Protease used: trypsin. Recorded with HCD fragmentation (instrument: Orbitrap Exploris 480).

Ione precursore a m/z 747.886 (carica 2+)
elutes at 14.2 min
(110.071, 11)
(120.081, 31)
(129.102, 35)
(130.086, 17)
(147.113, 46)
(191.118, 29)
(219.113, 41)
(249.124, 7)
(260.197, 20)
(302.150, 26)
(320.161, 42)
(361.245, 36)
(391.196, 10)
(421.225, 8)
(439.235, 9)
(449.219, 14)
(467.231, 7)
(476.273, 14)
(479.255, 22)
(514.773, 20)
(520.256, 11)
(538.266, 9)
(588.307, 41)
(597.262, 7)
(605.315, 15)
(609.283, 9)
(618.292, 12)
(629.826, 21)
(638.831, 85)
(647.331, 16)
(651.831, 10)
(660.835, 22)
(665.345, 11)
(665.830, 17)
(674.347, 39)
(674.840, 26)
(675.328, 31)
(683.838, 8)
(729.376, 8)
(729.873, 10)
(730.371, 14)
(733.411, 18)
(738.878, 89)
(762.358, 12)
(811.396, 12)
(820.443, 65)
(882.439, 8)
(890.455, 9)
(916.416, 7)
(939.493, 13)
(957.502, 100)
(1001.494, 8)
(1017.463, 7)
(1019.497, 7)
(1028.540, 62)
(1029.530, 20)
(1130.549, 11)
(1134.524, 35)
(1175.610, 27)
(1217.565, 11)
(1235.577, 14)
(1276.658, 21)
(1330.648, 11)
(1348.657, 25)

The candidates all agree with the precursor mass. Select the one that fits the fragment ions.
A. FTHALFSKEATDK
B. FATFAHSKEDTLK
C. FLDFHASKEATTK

Best fit: B
Looking at matched b and y ions, we get 5 for A, 28 for B and 5 for C.

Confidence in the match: 99%
Peak assignments:
110.07,imm H
120.08,imm F
129.10,y1-H2O+
130.09,y1-NH3+
147.11,y1+
191.12,a2+
219.11,b2+
249.12,internal TF
260.20,y2+
302.15,b3-H2O+
320.16,b3+
361.25,y3+
391.20,internal ATFA
439.24,a4+
449.22,b4-H2O+
467.23,b4+
476.27,y4+
479.26,y8++
514.77,y9++
520.26,b5-H2O+
538.27,b5+
588.31,y10++
605.32,y5+
609.28,b11-H2O++
618.29,b11++
629.83,y11-H2O++
638.83,y11++
647.33,a6+
665.35,y12-H2O++
665.83,b12-H2O++
674.35,y12++
675.33,b6+
733.41,y6+
738.88,p-H2O++
762.36,b7+
820.44,y7+
890.46,b8+
939.49,y8-H2O+
957.50,y8+
1001.49,b9-H2O+
1019.50,b9+
1028.54,y9+
1134.52,b10+
1175.61,y10+
1217.57,b11-H2O+
1235.58,b11+
1276.66,y11+
1330.65,b12-H2O+
1348.66,b12+